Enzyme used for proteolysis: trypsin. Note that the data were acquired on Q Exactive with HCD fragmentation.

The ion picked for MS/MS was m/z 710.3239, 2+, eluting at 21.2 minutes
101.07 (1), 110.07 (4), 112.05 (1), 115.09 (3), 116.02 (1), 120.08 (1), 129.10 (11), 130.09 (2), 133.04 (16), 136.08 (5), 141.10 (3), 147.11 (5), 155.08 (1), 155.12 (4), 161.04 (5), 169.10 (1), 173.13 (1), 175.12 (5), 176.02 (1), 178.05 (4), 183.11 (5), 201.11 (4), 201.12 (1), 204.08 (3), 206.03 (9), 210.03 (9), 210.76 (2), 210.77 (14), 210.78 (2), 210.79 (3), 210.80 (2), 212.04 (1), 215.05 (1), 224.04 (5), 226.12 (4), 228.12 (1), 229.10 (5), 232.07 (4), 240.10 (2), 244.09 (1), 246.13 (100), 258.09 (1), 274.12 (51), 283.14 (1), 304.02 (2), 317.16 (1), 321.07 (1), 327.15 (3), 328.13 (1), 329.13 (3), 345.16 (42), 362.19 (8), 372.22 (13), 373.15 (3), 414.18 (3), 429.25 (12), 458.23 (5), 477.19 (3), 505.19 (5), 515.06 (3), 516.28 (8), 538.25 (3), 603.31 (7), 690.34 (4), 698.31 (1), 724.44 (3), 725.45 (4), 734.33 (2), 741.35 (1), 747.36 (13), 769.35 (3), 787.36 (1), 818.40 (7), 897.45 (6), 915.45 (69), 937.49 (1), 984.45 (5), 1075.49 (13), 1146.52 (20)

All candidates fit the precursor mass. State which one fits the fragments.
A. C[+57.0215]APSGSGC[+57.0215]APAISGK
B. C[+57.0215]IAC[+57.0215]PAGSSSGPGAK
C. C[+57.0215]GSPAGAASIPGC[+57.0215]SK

C[+57.0215]IAC[+57.0215]PAGSSSGPGAK, candidate B. Series b and y, matched ions: 3 for A, 16 for B and 1 for C.

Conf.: 0.99
Fragment annotation:
- y(1)-H2O, 129.10
- y(1)-NH3, 130.09
- a(1), 133.04
- PA-CO internal, 141.10
- y(1), 147.11
- GP internal, 155.08
- PA internal, 169.10
- y(2)-NH3, 201.12
- AC[+57.0215]-CO internal, 204.08
- PAG internal, 226.12
- AC[+57.0215] internal, 232.07
- a(2), 246.13
- C[+57.0215]P internal, 258.09
- b(2), 274.12
- GPGA internal, 283.14
- a(3), 317.16
- b(3)-H2O, 327.15
- AC[+57.0215]P internal, 329.13
- b(3), 345.16
- y(4), 372.22
- y(5), 429.25
- y(11) 2+, 458.23
- a(4), 477.19
- b(4), 505.19
- y(6), 516.28
- y(12) 2+, 538.25
- y(7), 603.31
- y(8), 690.34
- y(9), 747.36
- y(10), 818.40
- y(11)-H2O, 897.45
- y(11), 915.45
- y(12), 1075.49
- y(13), 1146.52